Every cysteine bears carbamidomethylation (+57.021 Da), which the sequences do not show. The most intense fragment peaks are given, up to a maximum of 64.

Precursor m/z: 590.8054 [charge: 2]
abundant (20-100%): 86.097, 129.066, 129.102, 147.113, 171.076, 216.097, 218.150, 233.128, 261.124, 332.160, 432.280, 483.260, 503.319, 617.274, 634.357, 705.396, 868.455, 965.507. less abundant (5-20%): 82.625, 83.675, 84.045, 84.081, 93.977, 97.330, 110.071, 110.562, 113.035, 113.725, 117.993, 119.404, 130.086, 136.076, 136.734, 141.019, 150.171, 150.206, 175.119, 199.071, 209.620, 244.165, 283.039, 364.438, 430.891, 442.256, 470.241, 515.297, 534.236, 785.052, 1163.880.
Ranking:
#1 TNPYAMATIAK (prob. 99%)
Intensity explained: 64% | Bonds covered: 8 of 10 | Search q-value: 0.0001 | Neutral mass: 1179.596 Da | Residues the ladder does not order: T1-N2, T8-I9
Marked peaks:
ion	m/z
imm K-NH3	84.081
imm L/I	86.097
y1-H2O	129.102
y1-NH3	130.086
imm Y	136.076
y1	147.113
b2-NH3	199.071
b2	216.097
y2	218.150
PY-CO internal	233.128
PY internal	261.124
PYA internal	332.160
y4	432.280
y9++	483.260
y5	503.319
PYAMA internal	534.236
y6	634.357
y7	705.396
y8	868.455
y9	965.507

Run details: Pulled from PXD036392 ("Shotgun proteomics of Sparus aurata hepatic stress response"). Sample origin: Sparus aurata. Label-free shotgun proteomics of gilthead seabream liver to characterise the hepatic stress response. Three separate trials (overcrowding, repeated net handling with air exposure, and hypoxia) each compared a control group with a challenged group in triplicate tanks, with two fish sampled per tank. Experimental condition: material: liver; trial: overcrowding; time: 54 days. Digest: trypsin. Measured on Q Exactive.